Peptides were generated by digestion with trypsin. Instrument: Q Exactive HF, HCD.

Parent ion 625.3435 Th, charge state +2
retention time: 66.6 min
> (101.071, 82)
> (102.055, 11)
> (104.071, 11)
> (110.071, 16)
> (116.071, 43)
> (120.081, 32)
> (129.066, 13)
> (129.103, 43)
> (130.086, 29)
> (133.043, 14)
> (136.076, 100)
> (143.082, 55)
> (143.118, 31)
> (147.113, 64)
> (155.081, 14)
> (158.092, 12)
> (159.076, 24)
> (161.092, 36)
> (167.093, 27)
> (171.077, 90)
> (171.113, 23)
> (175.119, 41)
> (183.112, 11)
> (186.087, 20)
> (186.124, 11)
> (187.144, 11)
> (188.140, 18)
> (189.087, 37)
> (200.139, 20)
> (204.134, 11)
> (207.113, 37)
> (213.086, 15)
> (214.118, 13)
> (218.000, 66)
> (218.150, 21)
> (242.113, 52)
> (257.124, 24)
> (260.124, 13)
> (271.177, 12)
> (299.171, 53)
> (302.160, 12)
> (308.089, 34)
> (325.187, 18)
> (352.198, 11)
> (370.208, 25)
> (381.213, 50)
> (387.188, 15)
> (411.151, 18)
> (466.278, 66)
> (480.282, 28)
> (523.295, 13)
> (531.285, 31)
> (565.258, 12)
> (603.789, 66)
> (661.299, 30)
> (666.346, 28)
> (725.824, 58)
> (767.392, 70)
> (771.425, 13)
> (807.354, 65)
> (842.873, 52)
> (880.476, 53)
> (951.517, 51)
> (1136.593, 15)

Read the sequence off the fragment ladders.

At charge 2+, a precursor m/z of 625.3435 gives a neutral mass of 1248.672 Da.

The y series is read from the C-terminus and starts from water plus a proton (19.018):
y1 147.113: +128.095 = K
y2 218.150: +71.037 = A
y3 381.213: +163.063 = Y
y4 480.282: +99.069 = V
y5 666.346: +186.064 = E(+57.02)
y6 767.392: +101.046 = T
y7 880.476: +113.084 = L/I
y8 951.517: +71.041 = A
y10 1136.593: +185.076 = a gap that may be A + N, or G + Q (this step gives no order)
From the final y ion to the whole peptide (MH+): 113.09 = L/I

Reading from the N-terminal end, the b series starts at a proton (1.007):
b2 171.113: +170.106 = a gap that may be A + V, or G + L/I (this step gives no order)
b3 299.171: +128.058 = Q
b4 370.208: +71.037 = A

Between the cleavages of b 171.113 and y 1136.593, by the precursor mass: 57.02 = G

The match is LGQALTE[+57.0215]VYAK (calculated mass 1248.671 Da). The masses do not tell L from I, so that choice is not read from the ladders.

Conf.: probable
Labelled peaks: imm Q = 101.071, y1-18 = 129.103, y1-17 = 130.086, imm Y = 136.076, a2 = 143.118, y1 = 147.113, b2 = 171.113, y2-18 = 200.139, y2 = 218.150, GQA internal = 257.124, a3 = 271.177, b3 = 299.171, b4-18 = 352.198, b4 = 370.208, y3 = 381.213, TE[+57.0215]V internal = 387.188, y4 = 480.282, y9-18^2+ = 531.285, y5 = 666.346, y6 = 767.392, y7 = 880.476, y8 = 951.517, y10 = 1136.593